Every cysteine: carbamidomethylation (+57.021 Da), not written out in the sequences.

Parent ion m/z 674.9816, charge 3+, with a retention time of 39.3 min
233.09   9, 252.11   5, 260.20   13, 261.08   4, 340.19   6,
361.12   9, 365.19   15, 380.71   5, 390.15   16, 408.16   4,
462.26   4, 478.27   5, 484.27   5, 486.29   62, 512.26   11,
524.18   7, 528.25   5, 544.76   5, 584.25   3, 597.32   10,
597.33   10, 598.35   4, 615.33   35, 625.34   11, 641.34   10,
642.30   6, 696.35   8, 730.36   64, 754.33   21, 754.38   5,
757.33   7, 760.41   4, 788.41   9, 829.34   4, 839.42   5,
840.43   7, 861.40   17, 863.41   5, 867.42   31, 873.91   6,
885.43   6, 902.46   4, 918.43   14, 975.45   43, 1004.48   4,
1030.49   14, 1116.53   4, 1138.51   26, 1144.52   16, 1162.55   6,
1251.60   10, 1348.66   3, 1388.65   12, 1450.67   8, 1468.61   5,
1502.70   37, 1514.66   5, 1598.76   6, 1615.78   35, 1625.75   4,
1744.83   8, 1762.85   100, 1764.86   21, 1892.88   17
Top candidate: EMFLNHLYGGMDEPELK
Assignment confidence: high
PTMs: none
Molecular formula: C90H135N21O28S2
Monoisotopic mass: 2021.9227 Da
Intensity explained: 73%
Backbone bonds with an ion: 13 of 16
Order not fixed by the main ion series: E1-M2, P14-E15, L16-K17
Matched peaks:
- y15, 1762.85
- y6, 730.36
- y4, 486.29
- y9, 975.45
- y13, 1502.70
- y14, 1615.78
- y5, 615.33
- b7-H2O, 867.42
- y10, 1138.51
- b6-H2O, 754.33
- y7, 861.40
- b3-H2O, 390.15
- b10-H2O, 1144.52
- internal LNH, 365.19
- y8, 918.43
- b8-H2O, 1030.49
- y2, 260.20
- y12, 1388.65
- internal FLNH, 512.26
- y5-H2O, 597.32
- y11, 1251.60
- a2, 233.09
- y15-H2O, 1744.83
- b7, 885.43
- internal PEL, 340.19
- y14-NH3, 1598.76
- internal NHLY, 528.25
- b3, 408.16

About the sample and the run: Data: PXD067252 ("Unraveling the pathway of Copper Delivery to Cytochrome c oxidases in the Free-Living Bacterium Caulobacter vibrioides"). The sample was obtained from Caulobacter vibrioides NA1000. Experimental condition: strain: NA1000; material: whole cells. Digestion: trypsin. Run on timsTOF Pro.